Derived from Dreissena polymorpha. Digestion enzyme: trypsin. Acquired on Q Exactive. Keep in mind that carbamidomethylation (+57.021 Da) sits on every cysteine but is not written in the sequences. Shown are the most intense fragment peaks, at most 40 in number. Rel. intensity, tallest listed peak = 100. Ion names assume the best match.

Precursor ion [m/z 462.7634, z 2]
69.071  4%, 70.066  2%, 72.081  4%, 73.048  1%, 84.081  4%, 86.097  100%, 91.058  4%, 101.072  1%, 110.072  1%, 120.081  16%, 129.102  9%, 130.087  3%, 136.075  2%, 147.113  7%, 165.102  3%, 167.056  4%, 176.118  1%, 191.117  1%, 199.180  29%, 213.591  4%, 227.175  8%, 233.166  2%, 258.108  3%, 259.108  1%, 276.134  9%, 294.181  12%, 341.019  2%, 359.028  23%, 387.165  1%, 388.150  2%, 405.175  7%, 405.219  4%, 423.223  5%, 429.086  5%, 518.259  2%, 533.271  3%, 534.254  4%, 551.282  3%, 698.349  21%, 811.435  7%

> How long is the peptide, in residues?
Peptide length = 7 residues.

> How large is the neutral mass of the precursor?
First m/z − 1.00728, then × 2: 923.512 Da.

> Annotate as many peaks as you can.
Imm-K-17 = 84.081, Imm-L/I = 86.097, Imm-Q = 101.072, Imm-F = 120.081, y(1)-18 = 129.102, y(1)-17 = 130.087, y(1) = 147.113, a(2) = 199.180, b(2) = 227.175, int(QE) = 258.108, int(FQ) = 276.134, y(2) = 294.181, int(FQE-18) = 387.165, int(FQE) = 405.175, y(3) = 423.223, int(LFQE) = 518.259, y(4)-18 = 533.271, y(4)-17 = 534.254, y(4) = 551.282, y(5) = 698.349, y(6) = 811.435

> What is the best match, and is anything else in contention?
ILFQEFK (99%)

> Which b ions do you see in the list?
b2.

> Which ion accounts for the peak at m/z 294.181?
m/z 294.181 is identified as y(2), representing the last 2 residues (FK), charge 1+.